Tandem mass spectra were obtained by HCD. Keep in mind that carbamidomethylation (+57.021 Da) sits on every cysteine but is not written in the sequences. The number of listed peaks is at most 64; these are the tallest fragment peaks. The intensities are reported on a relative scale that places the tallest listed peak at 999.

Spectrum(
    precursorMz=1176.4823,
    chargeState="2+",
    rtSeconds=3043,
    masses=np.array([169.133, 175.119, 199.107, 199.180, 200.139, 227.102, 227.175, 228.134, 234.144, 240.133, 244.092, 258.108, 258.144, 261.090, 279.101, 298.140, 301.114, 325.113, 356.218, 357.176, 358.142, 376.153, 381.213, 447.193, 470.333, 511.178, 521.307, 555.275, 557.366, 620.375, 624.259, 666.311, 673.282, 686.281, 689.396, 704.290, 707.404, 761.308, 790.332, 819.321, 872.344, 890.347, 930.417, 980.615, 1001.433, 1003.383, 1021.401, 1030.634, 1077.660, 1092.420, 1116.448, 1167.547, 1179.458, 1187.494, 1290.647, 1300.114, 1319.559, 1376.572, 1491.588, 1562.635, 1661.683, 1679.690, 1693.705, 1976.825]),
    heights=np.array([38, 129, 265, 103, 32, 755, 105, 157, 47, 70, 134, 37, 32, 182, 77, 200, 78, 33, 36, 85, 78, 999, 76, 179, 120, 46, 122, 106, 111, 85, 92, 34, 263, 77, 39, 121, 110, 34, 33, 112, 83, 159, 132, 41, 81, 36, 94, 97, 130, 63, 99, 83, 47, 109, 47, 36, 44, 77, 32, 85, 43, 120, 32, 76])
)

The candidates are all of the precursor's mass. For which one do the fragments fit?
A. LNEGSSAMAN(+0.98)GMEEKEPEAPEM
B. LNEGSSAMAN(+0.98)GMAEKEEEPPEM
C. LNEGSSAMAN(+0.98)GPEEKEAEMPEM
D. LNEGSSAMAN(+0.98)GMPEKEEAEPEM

A = LNEGSSAMAN(+0.98)GMEEKEPEAPEM. How many b and y ions does each candidate match? 15 for A, 11 for B, 11 for C and 11 for D.

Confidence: 99%
Identified fragments:
279.101: y2+
376.153: y3+
447.193: y4+
673.282: y6+
930.417: y8+
1319.559: y11+
1376.572: y12+
1491.588: y13+
1562.635: y14+
1693.705: y15+
228.134: b2+
357.176: b3+
790.332: b8+
1679.690: b16+
1976.825: b19+
261.090: y2-H2O+
358.142: y3-H2O+
1661.683: b16-H2O+
200.139: a2+
244.092: internal-AN(+0.98)G
298.140: internal-PEA
301.114: internal-NEG